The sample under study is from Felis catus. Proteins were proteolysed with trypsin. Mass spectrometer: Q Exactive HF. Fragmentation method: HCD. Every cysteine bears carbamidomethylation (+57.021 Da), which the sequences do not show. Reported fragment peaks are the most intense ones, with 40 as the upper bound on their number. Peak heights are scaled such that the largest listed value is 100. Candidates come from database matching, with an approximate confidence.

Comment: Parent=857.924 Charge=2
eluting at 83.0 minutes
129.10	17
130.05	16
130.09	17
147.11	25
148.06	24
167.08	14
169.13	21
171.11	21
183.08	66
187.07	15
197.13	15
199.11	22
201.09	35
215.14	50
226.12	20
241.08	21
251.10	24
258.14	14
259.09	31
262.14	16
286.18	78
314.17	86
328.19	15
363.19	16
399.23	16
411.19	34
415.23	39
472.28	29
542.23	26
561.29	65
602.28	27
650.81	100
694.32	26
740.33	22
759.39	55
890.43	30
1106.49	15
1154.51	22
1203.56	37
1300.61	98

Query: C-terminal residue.
Lysine (K).

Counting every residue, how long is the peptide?
The peptide is 16 residues long.

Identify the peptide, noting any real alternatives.
[Acetyl]-SALTPPTDMPTPTTDK (99%)

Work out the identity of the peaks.
y1-H2O = 129.10; b1 = 130.05; y1-NH3 = 130.09; y1 = 147.11; internal TP-CO = 171.11; b2-H2O = 183.08; internal LT-H2O = 197.13; internal TP = 199.11; b2 = 201.09; internal LT = 215.14; y2 = 262.14; a3 = 286.18; b3 = 314.17; y3 = 363.19; internal PPTD = 411.19; b4 = 415.23; internal PPTDM = 542.23; y5 = 561.29; y11++ = 602.28; y12++ = 650.81; y7 = 759.39; y8 = 890.43; y10 = 1106.49; y11 = 1203.56; y12 = 1300.61